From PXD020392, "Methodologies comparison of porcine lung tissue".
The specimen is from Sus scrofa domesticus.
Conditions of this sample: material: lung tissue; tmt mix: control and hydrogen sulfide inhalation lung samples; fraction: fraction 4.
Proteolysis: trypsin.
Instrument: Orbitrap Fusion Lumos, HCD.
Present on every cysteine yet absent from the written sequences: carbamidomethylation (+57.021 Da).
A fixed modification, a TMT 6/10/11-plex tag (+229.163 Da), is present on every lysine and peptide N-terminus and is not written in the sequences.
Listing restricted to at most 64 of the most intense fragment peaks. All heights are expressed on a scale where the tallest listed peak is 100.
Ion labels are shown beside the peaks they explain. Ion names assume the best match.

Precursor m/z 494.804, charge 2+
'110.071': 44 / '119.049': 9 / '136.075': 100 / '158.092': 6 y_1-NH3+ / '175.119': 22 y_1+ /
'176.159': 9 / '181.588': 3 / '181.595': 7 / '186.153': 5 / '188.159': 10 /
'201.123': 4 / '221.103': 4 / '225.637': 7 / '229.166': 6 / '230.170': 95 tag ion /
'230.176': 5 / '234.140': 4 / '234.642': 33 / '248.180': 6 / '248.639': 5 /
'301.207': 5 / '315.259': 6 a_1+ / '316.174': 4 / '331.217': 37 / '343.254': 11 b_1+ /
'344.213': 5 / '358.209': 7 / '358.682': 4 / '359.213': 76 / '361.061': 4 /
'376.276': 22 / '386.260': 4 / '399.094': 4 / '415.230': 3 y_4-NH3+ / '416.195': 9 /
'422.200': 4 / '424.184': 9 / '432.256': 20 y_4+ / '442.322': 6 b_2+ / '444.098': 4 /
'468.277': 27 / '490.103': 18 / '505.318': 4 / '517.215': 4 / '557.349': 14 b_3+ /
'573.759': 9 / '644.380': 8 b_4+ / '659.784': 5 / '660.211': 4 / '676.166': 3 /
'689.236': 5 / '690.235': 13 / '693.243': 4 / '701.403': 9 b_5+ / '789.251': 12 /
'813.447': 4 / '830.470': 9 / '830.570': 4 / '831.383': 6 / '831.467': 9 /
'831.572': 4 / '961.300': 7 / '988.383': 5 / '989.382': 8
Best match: LVDSGLR
P(correct): 60%
Next best: LVDSGIR (30%)
Measured neutral mass: 987.593 Da